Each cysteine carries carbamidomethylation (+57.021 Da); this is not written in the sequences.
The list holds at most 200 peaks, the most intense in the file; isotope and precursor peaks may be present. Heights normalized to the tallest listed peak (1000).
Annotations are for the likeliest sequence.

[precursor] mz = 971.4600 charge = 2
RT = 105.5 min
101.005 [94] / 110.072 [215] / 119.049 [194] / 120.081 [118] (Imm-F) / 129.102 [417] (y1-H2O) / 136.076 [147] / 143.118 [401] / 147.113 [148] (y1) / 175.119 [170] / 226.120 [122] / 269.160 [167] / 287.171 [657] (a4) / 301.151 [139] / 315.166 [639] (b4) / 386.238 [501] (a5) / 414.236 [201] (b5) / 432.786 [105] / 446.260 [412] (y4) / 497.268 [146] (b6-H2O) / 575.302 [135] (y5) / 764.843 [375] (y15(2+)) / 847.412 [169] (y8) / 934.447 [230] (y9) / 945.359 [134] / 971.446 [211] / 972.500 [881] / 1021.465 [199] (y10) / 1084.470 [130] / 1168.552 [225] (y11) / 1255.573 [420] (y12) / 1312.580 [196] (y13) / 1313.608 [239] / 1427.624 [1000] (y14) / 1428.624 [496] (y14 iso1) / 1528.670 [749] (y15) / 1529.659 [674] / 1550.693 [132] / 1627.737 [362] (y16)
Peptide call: GSGIVTN(deam)GSFSSSNAEGLEK
Chance of being right: 0.99
Alternative assignments: -
Mass error: +4.7 ppm; Backbone bonds with an ion: 12 of 19; From protein: Rho GTPase-activating protein 24 (ARHGAP24, Q8N264); Order not fixed by the main ion series: G1-I4, S13-A15, G17-E19

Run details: Organism of origin: Homo sapiens. Sample details: material: formalin-fixed paraffin-embedded tumor tissue; clinical group: diffuse large B-cell lymphoma; mixed: patient tumor and super-SILAC cell line standard; extract: tryptic peptides, strong anion exchange fractionation. Proteolysis: trypsin. The fragmentation method was HCD.